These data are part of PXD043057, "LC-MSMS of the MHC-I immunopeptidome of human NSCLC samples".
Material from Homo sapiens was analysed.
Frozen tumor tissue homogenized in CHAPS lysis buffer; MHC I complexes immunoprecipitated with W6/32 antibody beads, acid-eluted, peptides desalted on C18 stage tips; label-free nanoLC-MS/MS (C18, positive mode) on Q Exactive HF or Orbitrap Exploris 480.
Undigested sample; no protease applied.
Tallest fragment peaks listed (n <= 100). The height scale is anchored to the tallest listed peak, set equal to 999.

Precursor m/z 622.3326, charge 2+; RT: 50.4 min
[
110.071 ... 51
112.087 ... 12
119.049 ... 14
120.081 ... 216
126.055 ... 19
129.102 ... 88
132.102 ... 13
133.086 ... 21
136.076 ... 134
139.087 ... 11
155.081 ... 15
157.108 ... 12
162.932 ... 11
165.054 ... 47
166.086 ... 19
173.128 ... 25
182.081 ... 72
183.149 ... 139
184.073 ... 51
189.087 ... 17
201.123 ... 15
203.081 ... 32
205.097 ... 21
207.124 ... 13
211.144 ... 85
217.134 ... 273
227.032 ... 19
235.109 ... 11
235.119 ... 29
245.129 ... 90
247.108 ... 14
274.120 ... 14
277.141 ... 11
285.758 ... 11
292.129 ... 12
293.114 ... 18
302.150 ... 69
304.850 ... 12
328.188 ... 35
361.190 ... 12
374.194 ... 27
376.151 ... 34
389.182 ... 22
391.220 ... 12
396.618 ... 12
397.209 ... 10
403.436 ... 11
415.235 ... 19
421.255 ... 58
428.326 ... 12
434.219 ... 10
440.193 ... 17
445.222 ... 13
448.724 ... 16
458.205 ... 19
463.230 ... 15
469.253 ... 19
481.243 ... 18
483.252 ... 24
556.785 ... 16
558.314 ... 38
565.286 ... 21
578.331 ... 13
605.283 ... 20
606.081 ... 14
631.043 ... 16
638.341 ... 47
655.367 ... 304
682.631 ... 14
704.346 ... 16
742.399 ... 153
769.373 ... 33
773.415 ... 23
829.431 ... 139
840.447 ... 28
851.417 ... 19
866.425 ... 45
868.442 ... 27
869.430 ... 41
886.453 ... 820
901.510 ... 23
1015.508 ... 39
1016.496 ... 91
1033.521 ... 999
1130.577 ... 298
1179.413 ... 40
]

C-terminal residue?
Phenylalanine (F).

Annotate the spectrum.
{"166.086": "y1 +F", "421.255": "y3 +RV", "558.314": "y4 +H", "655.367": "y5 +P", "328.188": "y5++", "742.399": "y6 +S", "829.431": "y7 +S", "886.453": "y8 +G", "1033.521": "y9 +F", "1130.577": "y10 +P", "211.144": "b2 +LP", "415.235": "b4 +FG", "638.341": "y5-NH3", "868.442": "y8-H2O", "869.430": "y8-NH3", "1015.508": "y9-H2O", "1016.496": "y9-NH3", "556.785": "y10-H2O++", "183.149": "a2", "205.097": "internal-FG", "207.124": "internal-PH-CO", "217.134": "internal-PF-CO", "235.119": "internal-PH", "245.129": "internal-PF", "274.120": "internal-FGS-H2O", "292.129": "internal-FGS", "302.150": "internal-PFG", "389.182": "internal-PFGS", "391.220": "internal-PHR", "110.071": "immonium H", "112.087": "immonium R-NH3", "120.081": "immonium F"}

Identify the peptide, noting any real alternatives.
LPFGSSPHRVF
Conf.: 99%

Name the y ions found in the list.
y1, y3, y4, y5, y6, y7, y8, y9 and y10.

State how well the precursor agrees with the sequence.
Theoretical m/z 622.3327; mass error -0.2 ppm.

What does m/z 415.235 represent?
m/z 415.235 represents b4, namely the first 4 residues (LPFG), charge 1+.